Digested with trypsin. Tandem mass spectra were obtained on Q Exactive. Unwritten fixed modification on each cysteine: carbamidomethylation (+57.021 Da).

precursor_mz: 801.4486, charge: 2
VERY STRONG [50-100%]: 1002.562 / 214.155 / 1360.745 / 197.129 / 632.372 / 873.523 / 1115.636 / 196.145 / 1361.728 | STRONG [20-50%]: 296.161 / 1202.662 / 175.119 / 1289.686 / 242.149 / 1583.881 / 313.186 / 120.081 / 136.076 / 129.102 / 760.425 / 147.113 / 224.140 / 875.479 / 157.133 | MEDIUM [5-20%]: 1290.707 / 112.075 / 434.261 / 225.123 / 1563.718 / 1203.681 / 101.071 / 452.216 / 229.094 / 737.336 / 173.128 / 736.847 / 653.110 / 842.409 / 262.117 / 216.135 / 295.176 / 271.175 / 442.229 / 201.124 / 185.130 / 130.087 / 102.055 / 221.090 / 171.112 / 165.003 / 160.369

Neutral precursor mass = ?
From (m/z − 1.00728) × 2 we get 1600.883 Da.

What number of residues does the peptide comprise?
Residues: 15.

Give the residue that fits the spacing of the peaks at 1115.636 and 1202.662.
A difference of 87.026 is observed; it matches serine (S), residue mass 87.032.

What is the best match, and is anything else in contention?
QLASSIELQGTSVIR [confident]

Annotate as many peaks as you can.
175.12 (y1); 632.37 (y6); 760.43 (y7); 873.52 (y8); 1002.56 (y9); 1115.64 (y10); 1202.66 (y11); 1289.69 (y12); 1360.75 (y13); 242.15 (b2); 313.19 (b3); 271.18 (y2-NH3); 224.14 (b2-H2O); 225.12 (b2-NH3); 295.18 (b3-H2O); 296.16 (b3-NH3); 101.07 (a1); 214.16 (a2); 173.13 (int SI-CO); 201.12 (int SI); 102.06 (imm. E)

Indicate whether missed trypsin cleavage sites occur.
None were missed.

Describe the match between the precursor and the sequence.
The calculated m/z is 801.4465, so the error is +2.6 ppm.

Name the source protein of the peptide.
Methyl-accepting chemotaxis protein (TPE_2149, S6A1F2, Treponema pedis), residues 390 to 404.